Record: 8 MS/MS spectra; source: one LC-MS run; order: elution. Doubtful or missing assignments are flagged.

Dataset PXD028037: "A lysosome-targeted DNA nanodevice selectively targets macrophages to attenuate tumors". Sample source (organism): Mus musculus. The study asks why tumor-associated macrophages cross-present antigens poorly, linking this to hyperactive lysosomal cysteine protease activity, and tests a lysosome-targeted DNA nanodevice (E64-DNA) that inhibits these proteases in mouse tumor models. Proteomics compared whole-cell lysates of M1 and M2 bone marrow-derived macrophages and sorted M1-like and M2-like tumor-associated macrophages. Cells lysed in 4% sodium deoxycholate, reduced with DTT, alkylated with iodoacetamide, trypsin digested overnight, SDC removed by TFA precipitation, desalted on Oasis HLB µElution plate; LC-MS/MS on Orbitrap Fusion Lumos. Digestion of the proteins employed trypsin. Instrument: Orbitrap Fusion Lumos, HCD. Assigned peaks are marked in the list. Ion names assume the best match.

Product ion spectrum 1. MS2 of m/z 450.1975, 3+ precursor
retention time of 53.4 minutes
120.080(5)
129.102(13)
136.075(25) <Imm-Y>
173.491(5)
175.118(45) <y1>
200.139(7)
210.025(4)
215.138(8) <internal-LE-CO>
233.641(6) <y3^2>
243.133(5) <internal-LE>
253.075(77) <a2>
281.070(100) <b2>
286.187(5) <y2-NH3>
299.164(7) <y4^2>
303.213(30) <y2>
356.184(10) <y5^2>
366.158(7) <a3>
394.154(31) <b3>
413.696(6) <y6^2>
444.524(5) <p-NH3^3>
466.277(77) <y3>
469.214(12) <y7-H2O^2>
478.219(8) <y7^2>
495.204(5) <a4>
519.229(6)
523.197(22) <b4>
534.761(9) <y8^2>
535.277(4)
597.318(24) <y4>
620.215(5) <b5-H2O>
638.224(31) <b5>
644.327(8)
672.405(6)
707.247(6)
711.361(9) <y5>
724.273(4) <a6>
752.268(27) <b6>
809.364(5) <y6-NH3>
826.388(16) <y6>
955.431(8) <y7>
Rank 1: C[Pyro-carbamidomethyl]HLEDNMYKR
ID confidence: 75%
Competing matches: anything else - 25%

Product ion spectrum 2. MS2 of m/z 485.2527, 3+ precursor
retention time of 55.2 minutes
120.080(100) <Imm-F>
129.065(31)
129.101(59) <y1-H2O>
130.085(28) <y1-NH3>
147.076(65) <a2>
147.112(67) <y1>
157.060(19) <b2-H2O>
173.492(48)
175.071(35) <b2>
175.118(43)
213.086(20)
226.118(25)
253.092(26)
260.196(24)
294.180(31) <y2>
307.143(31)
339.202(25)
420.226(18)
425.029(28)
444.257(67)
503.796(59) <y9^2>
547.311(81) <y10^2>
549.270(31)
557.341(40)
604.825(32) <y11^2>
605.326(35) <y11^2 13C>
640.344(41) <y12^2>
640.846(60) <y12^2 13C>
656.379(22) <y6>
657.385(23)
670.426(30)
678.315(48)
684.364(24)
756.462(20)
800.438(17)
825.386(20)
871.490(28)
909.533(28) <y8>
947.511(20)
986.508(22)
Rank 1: SSADSPPRPPPAFK
ID confidence: 99%

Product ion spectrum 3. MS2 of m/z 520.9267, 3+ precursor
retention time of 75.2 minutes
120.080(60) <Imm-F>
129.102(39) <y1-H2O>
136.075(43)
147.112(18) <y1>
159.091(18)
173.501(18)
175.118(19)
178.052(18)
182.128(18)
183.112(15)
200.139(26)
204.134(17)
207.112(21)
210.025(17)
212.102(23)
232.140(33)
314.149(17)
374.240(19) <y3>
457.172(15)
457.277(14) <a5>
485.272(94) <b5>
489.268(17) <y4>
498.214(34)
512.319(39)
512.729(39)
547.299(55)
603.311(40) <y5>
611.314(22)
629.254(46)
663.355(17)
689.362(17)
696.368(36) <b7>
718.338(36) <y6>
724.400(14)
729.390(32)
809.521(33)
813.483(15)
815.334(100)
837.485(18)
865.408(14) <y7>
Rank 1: KGEGLPNFDNN[Deamidated]NIK
ID confidence: 90%

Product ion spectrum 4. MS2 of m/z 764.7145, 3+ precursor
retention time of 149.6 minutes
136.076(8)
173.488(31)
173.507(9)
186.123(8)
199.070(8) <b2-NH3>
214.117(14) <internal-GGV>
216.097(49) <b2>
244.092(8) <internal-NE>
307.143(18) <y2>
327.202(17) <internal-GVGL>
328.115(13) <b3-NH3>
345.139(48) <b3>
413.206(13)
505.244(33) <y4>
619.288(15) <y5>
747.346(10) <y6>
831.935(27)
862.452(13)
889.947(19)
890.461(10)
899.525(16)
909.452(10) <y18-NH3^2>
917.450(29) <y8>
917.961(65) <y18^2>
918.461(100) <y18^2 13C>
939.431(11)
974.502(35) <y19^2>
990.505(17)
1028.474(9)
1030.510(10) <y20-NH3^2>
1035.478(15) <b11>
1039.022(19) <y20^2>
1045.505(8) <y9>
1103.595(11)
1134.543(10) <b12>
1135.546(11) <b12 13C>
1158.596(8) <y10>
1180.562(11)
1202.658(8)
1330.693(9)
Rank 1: TNELGDGGVGLVLQGLQNPTC[Carbamidomethyl]K plus a sodium ion in place of a proton (+21.982 Da), site not determined
ID confidence: 90%

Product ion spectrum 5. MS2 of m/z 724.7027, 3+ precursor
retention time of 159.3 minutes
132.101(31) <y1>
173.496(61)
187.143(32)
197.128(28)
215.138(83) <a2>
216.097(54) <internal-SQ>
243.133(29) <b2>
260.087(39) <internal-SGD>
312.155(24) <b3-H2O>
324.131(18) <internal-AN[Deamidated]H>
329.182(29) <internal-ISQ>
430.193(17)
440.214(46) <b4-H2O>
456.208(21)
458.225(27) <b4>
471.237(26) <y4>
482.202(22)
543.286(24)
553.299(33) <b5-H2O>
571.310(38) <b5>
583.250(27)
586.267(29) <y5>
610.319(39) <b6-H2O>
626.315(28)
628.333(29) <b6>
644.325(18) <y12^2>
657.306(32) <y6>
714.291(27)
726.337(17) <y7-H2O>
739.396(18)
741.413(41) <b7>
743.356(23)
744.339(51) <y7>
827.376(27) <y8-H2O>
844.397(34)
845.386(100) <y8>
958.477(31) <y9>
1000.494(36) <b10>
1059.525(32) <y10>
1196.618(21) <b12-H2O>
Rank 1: EISQLGISGDITLTSAN[Deamidated]HAMI
ID confidence: 98%

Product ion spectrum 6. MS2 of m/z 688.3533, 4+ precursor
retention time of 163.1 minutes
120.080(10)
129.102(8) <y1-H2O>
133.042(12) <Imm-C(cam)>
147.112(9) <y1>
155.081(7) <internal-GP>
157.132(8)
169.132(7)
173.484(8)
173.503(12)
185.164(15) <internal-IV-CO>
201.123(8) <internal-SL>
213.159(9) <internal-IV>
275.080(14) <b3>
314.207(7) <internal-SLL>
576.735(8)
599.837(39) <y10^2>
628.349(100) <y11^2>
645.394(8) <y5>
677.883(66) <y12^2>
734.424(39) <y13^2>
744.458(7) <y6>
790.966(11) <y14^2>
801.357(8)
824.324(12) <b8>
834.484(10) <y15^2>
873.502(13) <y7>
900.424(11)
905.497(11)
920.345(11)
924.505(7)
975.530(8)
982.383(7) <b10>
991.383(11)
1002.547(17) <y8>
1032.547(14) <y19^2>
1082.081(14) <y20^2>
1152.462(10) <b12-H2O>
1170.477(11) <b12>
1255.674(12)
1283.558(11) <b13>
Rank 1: GGC[Carbamidomethyl]EAIVDTGTSLLVGPVEEVKELQK, carrying a sodium ion in place of a proton (+21.982 Da) at an undetermined site
ID confidence: 90%

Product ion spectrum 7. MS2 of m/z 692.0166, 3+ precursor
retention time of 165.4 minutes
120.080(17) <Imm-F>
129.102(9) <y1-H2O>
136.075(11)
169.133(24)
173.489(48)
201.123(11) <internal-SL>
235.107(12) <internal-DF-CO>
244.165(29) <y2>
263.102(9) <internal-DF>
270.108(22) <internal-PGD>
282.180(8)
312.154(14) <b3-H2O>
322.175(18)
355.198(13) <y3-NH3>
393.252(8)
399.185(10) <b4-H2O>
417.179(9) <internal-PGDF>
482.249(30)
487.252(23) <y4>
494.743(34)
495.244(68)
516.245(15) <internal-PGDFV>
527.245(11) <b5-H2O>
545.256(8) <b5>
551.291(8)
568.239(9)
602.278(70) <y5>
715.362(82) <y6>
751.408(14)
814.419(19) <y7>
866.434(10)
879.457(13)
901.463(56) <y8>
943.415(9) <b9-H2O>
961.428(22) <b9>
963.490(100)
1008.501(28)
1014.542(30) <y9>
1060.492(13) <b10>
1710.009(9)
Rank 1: ESLSQPGDFVLSVLN[Deamidated]DQPK
ID confidence: 99%

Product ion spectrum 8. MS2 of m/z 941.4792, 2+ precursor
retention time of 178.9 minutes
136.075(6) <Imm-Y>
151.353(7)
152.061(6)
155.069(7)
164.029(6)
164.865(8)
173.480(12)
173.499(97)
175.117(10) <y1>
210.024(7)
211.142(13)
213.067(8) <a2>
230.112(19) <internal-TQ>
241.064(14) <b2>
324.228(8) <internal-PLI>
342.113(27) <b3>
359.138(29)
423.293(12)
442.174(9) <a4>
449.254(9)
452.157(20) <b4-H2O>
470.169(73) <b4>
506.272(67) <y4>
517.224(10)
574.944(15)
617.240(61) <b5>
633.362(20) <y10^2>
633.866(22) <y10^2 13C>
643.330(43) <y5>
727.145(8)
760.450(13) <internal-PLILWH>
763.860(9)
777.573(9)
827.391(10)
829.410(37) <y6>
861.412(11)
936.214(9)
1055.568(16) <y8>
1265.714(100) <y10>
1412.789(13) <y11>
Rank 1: C[Pyro-carbamidomethyl]PTQFPLILWHPYAR
ID confidence: 75%
Competing matches: anything else - 25%